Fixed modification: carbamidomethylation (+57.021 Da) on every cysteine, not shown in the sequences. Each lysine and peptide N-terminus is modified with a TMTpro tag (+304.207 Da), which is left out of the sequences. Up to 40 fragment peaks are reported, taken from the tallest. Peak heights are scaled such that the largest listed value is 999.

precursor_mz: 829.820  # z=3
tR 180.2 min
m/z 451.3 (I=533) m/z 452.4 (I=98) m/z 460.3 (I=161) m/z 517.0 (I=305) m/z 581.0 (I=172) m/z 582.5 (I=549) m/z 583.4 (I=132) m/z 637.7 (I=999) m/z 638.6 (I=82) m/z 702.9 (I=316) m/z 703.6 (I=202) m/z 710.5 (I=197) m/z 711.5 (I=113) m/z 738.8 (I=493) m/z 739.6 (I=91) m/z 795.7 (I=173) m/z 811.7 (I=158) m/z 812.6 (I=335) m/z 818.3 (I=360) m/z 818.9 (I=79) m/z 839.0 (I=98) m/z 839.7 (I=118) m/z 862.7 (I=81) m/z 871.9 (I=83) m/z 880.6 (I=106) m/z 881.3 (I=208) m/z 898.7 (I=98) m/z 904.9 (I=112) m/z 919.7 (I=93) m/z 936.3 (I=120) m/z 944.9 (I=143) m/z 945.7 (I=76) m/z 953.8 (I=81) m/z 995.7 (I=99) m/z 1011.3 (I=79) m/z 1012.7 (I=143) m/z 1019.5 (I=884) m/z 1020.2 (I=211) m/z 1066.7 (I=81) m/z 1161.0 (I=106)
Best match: FLIQILQLMANSTQMK
Reliability: confident
Calculated monoisotopic mass: 2486.4250 Da; Matched intensity: 66%; Bonds covered: 11 of 15; Organism: Homo sapiens; Neutral mass: 2486.438 Da; Order not fixed by the main ion series: F1-I5
Matched peaks:
m/z 451.3 (I=533)[y1] m/z 452.4 (I=98)[unknown] m/z 460.3 (I=161)[unknown] m/z 517.0 (I=305)[b6^2+] m/z 581.0 (I=172)[unknown] m/z 582.5 (I=549)[y2] m/z 583.4 (I=132)[y2 M+1] m/z 637.7 (I=999)[b8^2+] m/z 638.6 (I=82)[unknown] m/z 702.9 (I=316)[b9^2+] m/z 703.6 (I=202)[unknown] m/z 710.5 (I=197)[y3] m/z 711.5 (I=113)[y3 M+1] m/z 738.8 (I=493)[b10^2+] m/z 739.6 (I=91)[unknown] m/z 795.7 (I=173)[b11^2+] m/z 811.7 (I=158)[y4] m/z 812.6 (I=335)[unknown] m/z 818.3 (I=360)[unknown] m/z 818.9 (I=79)[unknown] m/z 839.0 (I=98)[b12^2+] m/z 839.7 (I=118)[unknown] m/z 862.7 (I=81)[unknown] m/z 871.9 (I=83)[unknown] m/z 880.6 (I=106)[y5-H2O or b13-H2O^2+] m/z 881.3 (I=208)[unknown] m/z 898.7 (I=98)[y5] m/z 904.9 (I=112)[unknown] m/z 919.7 (I=93)[b5] m/z 936.3 (I=120)[unknown] m/z 944.9 (I=143)[unknown] m/z 945.7 (I=76)[unknown] m/z 953.8 (I=81)[unknown] m/z 995.7 (I=99)[y6-NH3] m/z 1011.3 (I=79)[unknown] m/z 1012.7 (I=143)[y6] m/z 1019.5 (I=884)[b15^2+] m/z 1020.2 (I=211)[unknown] m/z 1066.7 (I=81)[y7-NH3] m/z 1161.0 (I=106)[b7]

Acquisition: The analysed material came from Homo sapiens. The sample: strain: Ramos; material: cells. For digestion, trypsin was used. How were the ions fragmented? By CID. Fragment m/z values are accurate only to about 0.5.